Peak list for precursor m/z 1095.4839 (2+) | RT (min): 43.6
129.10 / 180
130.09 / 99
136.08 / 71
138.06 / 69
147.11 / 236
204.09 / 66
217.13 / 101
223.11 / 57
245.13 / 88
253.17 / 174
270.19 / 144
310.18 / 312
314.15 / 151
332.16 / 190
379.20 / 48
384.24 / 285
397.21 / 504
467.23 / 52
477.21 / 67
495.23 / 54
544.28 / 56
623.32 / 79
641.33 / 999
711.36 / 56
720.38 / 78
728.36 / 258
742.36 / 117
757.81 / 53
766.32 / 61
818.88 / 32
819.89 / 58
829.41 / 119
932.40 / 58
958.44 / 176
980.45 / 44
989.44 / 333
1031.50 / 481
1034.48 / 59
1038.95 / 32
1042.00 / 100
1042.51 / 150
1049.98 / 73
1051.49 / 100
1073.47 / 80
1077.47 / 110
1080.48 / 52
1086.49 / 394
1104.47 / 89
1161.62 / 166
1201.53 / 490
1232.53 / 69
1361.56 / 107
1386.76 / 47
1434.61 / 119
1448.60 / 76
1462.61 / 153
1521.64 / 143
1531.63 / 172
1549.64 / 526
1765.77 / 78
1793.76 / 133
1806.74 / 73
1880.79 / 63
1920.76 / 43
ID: LRNPC[Carbamidomethyl]TSEQN[Deamidated]C[Carbamidomethyl]TSPFSYK
Certainty: 90%
Could also be: LRNPTC[Carbamidomethyl]SEQN[Deamidated]C[Carbamidomethyl]TSPFSYK - 5%
The peaks leave doubt about the order of one residue pair.
Mods: carbamidomethylation on C5, deamidation on N10 and carbamidomethylation on C11; Elemental formula: C91H140N26O33S2; Share of listed intensity explained: 63%; Backbone bonds with an ion: 15 of 17; Protein: Integrin beta-1 (ITGB1, P05556); Taxon: Homo sapiens; Measured neutral mass: 2188.953 Da
Assignments under the best match:
y1-H2O: 129.10
y1-NH3: 130.09
immonium Y: 136.08
y1: 147.11
internal-PF-CO: 217.13
internal-PF: 245.13
b2-NH3: 253.17
b2: 270.19
y2: 310.18
internal-SPF-H2O: 314.15
internal-SPF: 332.16
y3-H2O: 379.20
b3: 384.24
y3: 397.21
internal-PFSY: 495.23
y4: 544.28
y6: 728.36
b6: 742.36
b13-H2O^2: 766.32
b7: 829.41
b8: 958.44
y8: 989.44
y17^2: 1038.95
y9: 1104.47
b10: 1201.53
y10: 1232.53
b11: 1361.56
a12: 1434.61
y12: 1448.60
b12: 1462.61
a13: 1521.64
b13-H2O: 1531.63
b13: 1549.64
a15: 1765.77
b15: 1793.76
y15: 1806.74
b16: 1880.79

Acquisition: The sample material stems from Homo sapiens. The sample: material: bladder tissue; method: LC-MS/MS, Q Exactive HF. Peptides were generated by digestion with trypsin. Fragmentation | HCD.